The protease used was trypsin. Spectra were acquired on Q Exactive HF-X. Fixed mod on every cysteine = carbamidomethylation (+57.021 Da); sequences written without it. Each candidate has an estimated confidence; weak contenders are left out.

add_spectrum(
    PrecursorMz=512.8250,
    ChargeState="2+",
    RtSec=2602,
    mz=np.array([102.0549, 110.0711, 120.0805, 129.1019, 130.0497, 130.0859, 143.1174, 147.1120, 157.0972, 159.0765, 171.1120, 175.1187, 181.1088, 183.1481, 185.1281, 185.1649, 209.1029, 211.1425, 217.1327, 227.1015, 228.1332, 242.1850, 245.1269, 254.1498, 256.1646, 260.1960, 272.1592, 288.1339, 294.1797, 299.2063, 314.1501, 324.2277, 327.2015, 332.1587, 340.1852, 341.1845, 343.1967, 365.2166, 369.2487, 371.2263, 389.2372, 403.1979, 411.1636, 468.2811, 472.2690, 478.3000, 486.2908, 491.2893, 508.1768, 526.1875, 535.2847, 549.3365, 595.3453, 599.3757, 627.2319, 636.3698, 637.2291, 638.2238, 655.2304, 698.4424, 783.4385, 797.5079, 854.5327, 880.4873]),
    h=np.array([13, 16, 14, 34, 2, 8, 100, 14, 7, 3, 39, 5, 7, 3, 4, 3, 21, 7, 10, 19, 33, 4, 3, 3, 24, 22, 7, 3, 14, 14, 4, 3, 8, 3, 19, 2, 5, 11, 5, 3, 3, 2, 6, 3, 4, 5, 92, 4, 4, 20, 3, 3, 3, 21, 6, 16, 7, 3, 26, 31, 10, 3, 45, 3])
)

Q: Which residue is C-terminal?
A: Lysine, symbol K.

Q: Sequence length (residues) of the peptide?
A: The peptide is 10 residues long.

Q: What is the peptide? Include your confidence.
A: AVGVVLPELK
Confidence: firm, 99%

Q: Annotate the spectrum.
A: 147.1120 -> y(1), 260.1960 -> y(2), 389.2372 -> y(3), 486.2908 -> y(4), 599.3757 -> y(5), 698.4424 -> y(6), 797.5079 -> y(7), 854.5327 -> y(8), 171.1120 -> b(2), 228.1332 -> b(3), 327.2015 -> b(4), 129.1019 -> y(1)-H2O, 130.0859 -> y(1)-NH3, 242.1850 -> y(2)-H2O, 371.2263 -> y(3)-H2O, 468.2811 -> y(4)-H2O, 143.1174 -> a(2), 299.2063 -> a(4), 157.0972 -> int VG, 183.1481 -> int LP-CO, 211.1425 -> int LP, 227.1015 -> int PE, 256.1646 -> int VGV, 340.1852 -> int LPE, 369.2487 -> int GVVL, 102.0549 -> immonium E
Probably mixed in: HASDDEPFSALAFK (3+), giving 209.1029 -> b(2), 294.1797 -> y(2), 365.2166 -> y(3), 411.1636 -> b(4), 478.3000 -> y(4), 526.1875 -> b(5), 549.3365 -> y(5), 636.3698 -> y(6), 655.2304 -> b(6), 783.4385 -> y(7), 880.4873 -> y(8)